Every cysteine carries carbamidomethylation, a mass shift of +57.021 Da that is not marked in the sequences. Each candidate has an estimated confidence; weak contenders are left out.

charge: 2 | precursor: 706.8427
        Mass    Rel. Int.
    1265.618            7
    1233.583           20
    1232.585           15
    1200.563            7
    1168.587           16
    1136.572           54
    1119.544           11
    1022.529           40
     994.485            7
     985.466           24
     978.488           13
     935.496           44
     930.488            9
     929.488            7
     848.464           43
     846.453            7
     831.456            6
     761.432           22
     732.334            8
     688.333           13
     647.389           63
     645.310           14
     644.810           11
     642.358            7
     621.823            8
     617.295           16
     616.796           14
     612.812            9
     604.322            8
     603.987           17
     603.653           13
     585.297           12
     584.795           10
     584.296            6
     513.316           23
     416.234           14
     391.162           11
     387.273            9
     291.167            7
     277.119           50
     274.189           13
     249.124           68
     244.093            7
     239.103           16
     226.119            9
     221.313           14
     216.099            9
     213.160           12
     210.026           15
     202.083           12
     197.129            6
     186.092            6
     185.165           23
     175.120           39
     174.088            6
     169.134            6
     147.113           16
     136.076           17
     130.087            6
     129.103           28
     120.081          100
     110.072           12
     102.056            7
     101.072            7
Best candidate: FENSSSNPYLVR (confidence 0.99)
PTMs: none; Bonds covered: 10 of 11; Taxon: Homo sapiens; Measured neutral mass: 1411.671 Da; Residues the ladder does not order: P8-Y9
Peak annotations:
175.120	y1+
274.189	y2+
387.273	y3+
647.389	y5+
761.432	y6+
848.464	y7+
935.496	y8+
1022.529	y9+
1136.572	y10+
1265.618	y11+
277.119	b2+
391.162	b3+
1119.544	y10-NH3+
249.124	a2+
174.088	internal NS-CO
185.165	internal LV-CO
202.083	internal NS
213.160	internal LV
216.099	internal EN-CO
244.093	internal EN
102.056	immonium E
120.081	immonium F
136.076	immonium Y

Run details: The origin of the sample is Homo sapiens. Sample details: material: bladder tissue; method: LC-MS/MS, Q Exactive HF. Fragmented by HCD.